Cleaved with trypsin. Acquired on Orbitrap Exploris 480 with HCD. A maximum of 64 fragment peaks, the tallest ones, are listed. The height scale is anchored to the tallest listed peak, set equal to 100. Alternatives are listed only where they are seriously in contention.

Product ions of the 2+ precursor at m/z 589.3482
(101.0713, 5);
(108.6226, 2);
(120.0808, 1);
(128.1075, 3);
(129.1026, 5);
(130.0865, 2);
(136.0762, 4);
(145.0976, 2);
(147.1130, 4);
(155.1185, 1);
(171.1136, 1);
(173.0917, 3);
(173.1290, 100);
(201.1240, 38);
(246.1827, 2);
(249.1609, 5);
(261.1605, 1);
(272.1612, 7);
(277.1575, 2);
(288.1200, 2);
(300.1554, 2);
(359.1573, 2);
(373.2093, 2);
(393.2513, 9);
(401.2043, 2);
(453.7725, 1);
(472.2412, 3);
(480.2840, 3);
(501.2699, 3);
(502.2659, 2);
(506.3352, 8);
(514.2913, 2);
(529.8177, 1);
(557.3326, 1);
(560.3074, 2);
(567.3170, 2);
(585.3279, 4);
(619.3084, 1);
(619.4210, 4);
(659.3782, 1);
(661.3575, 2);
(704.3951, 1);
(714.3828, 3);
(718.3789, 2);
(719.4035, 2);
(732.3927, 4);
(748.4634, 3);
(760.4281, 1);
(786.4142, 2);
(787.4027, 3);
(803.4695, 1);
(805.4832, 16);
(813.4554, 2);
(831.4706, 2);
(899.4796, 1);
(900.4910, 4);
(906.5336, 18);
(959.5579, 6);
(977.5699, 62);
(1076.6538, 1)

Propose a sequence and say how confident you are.
TVATGEILFVK
Estimated confidence: 99%

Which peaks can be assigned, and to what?
120.08,imm(F)
129.10,y1-H2O+
130.09,y1-NH3+
145.10,internal-AT-CO
147.11,y1+
171.11,internal-VA
173.09,internal-AT
173.13,a2+
201.12,b2+
246.18,y2+
261.16,internal-LF
272.16,b3+
288.12,internal-TGE
300.16,internal-GEI
359.16,internal-ATGE
373.21,b4+
393.25,y3+
401.20,internal-TGEI
453.77,y8++
480.28,y9-H2O++
506.34,y4+
529.82,y10-H2O++
619.42,y5+
748.46,y6+
805.48,y7+
906.53,y8+
959.56,y9-H2O+
977.57,y9+

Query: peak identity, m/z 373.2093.
For m/z 373.2093, the assignment is b4+: the first 4 residues (TVAT), charge 1+.

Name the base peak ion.
At m/z 173.1290 the ion is a2+, which denotes the first 2 residues (TV), charge 1+, minus CO.